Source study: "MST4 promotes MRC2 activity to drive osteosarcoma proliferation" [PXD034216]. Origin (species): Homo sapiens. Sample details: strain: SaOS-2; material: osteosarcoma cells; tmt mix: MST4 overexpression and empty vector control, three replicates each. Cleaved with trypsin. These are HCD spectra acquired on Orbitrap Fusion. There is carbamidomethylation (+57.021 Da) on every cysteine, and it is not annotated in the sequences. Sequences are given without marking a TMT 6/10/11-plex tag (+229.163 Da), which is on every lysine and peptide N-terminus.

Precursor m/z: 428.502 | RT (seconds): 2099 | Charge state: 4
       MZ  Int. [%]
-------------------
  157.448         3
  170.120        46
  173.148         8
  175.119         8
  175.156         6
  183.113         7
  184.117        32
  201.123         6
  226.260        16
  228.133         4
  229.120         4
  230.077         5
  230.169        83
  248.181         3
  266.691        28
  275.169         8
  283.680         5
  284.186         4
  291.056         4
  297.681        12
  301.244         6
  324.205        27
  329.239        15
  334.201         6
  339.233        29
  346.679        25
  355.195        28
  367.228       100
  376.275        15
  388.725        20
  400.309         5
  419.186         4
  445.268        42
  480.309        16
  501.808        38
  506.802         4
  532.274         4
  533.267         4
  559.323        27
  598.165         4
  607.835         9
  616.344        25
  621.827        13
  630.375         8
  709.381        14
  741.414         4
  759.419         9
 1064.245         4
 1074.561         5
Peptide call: HLNDLLEDRK
ID confidence: 99%
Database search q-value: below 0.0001
Measured neutral mass: 1709.979 Da
Labelled peaks: [(376.275, "y1"), (266.691, "y2^2"), (324.205, "y3^2"), (388.725, "y4^2"), (445.268, "y5^2"), (501.808, "y6^2"), (559.323, "y7^2"), (616.344, "y8^2"), (367.228, "b1"), (184.117, "b1^2"), (480.309, "b2"), (297.681, "b3^2"), (709.381, "b4"), (355.195, "b4^2"), (630.375, "y3-17"), (759.419, "y4-17"), (607.835, "y8-17^2"), (346.679, "b4-17^2"), (339.233, "a1"), (201.123, "internal DL-28"), (228.133, "internal LN"), (229.120, "internal DL"), (230.077, "internal ND"), (230.169, "whole tag")]